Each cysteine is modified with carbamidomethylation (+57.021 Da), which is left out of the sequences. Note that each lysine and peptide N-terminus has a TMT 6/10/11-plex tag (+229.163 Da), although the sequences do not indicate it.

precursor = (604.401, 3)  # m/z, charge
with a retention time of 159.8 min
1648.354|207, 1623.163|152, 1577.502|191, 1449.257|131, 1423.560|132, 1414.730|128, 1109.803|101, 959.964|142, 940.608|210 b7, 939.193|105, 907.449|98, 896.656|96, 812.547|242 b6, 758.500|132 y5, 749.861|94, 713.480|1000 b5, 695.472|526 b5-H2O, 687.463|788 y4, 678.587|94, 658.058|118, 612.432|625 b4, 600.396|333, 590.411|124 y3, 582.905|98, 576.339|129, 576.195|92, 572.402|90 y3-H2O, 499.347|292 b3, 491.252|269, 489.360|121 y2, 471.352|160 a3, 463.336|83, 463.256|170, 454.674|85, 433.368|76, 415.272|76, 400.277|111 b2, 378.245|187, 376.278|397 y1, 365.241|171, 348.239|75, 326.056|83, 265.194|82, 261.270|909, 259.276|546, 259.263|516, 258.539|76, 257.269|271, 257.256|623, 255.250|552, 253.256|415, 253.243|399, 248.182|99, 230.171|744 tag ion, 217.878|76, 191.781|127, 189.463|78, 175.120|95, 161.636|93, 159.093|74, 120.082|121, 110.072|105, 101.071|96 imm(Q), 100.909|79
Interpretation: LGVLTVQIAPTIK
Match probability: 99%
Molecular formula: C79[13C]8H153N17[15N]2O21 | Calculated mass: 1810.1698 Da | Intensity explained: 38% | Bond coverage: 11 of 12 | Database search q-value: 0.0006 | Protein match: Ig-like domain-containing protein (MGAL_10B033391, A0A8B6F4R8) | Location: 133-145 | Taxon: Mytilus galloprovincialis | Neutral mass: 1810.181 Da | Residues the ladder does not order: L1-G2

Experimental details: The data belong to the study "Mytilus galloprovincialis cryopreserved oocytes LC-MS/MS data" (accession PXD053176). The sample under study is from Mytilus galloprovincialis. Sample conditions: material: oocytes; multiplexed conditions: seawater control, DMSO 1.5 M, ethylene glycol 1.5 M, each cryoprotectant with flash freezing or monitored slow freezing; fraction: 8. Protease: trypsin. Instrument for these spectra: LTQ Orbitrap Elite.